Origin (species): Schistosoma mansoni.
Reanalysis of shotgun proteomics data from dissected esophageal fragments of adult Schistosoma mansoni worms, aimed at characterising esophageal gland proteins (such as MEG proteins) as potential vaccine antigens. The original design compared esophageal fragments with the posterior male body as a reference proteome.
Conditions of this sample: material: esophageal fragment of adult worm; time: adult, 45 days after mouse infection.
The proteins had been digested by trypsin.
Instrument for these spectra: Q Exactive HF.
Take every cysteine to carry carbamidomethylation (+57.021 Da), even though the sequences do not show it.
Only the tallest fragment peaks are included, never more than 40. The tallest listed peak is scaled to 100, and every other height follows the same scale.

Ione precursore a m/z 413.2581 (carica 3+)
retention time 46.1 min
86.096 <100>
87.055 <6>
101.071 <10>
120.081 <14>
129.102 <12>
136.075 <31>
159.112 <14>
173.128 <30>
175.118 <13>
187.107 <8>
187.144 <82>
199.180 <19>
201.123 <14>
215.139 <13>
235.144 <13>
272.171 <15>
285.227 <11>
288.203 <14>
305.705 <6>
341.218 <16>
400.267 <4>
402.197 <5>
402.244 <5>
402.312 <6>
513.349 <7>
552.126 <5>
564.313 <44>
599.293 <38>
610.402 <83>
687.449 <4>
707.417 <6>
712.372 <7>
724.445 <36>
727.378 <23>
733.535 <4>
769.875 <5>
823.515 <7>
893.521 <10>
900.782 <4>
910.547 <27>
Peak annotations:
  175.12 y1 +R
  272.17 y2 +P
  400.27 y3 +K
  513.35 y4 +L
  610.40 y5 +P
  305.71 y5^2+
  724.45 y6 +N
  823.52 y7 +V
  910.55 y8 +S
  215.14 b2 +TL
  893.52 y8-NH3
  187.14 a2
  159.11 SV-CO internal
  173.13 IS-CO internal
  187.11 SV internal
  201.12 IS internal
  86.10 Imm-L/I
  87.06 Imm-N
Best match: TLISVNPLKPR
Confidence: 0.99
Formula: C56H100N16O15
Calculated monoisotopic mass: 1236.7554 Da
Explained intensity: 61%
Protein: XPG_I_2 domain-containing protein (A0A3Q0KCM9)
Neutral mass: 1236.752 Da